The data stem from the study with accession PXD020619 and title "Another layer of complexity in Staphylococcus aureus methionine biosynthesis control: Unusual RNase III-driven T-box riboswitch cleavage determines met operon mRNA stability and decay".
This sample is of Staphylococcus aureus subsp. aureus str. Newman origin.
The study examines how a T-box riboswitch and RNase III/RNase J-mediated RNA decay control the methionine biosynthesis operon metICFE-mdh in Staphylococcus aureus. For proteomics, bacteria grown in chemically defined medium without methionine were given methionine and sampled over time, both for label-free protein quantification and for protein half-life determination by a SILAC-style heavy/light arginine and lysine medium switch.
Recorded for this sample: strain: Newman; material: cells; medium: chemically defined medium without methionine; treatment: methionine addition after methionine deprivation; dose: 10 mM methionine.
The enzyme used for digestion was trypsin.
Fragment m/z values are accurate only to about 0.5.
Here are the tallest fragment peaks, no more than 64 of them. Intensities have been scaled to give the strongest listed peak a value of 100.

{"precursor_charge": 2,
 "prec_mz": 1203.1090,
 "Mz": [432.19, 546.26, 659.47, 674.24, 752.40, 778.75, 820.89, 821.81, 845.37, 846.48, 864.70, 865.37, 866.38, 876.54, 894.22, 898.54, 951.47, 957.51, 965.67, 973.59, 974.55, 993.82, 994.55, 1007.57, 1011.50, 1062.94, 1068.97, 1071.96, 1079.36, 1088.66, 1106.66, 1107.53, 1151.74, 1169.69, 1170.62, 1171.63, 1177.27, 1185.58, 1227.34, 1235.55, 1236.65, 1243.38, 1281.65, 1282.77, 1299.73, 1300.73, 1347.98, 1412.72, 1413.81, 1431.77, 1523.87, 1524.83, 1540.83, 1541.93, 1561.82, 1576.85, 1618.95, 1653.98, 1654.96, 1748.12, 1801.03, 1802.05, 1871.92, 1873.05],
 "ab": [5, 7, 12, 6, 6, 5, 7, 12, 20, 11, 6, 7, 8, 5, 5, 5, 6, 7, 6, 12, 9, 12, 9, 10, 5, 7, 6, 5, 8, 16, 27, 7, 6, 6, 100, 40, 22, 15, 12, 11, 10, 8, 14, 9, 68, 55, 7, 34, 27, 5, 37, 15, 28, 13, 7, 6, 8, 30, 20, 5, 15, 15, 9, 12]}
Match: YVGDVAFLQIEPVEGELNYNK[Label:13C(6)15N(2)]
Confidence: 99%
Calculated mass: 2404.2042 Da; Bonds covered: 12 of 20; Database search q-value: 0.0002; Protein: Uncharacterized protein (NWMN_1635, A0A0H3KDC8); Location: 9-29; Precursor neutral mass: 2404.203 Da; Order taken from the database: Y1-V5, P12-V13, G15-E16, Y19-K21
Ion assignments: [(432.19, "y3"), (546.26, "y4"), (659.47, "y5"), (752.40, "b7"), (845.37, "y7"), (846.48, "y7 M+1"), (957.51, "y8-NH3"), (965.67, "a9"), (974.55, "y8"), (1088.66, "b10-H2O"), (1106.66, "b10"), (1107.53, "b10 M+1"), (1170.62, "y10"), (1171.63, "y10 M+1"), (1281.65, "y11-H2O"), (1282.77, "y11-H2O M+1"), (1299.73, "y11"), (1300.73, "y11 M+1"), (1412.72, "y12"), (1431.77, "b13"), (1523.87, "y13-NH3"), (1524.83, "y13-NH3 M+1"), (1540.83, "y13"), (1541.93, "y13 M+1"), (1653.98, "y14"), (1654.96, "y14 M+1"), (1801.03, "y15"), (1802.05, "y15 M+1"), (1871.92, "y16"), (1873.05, "y16 M+1")]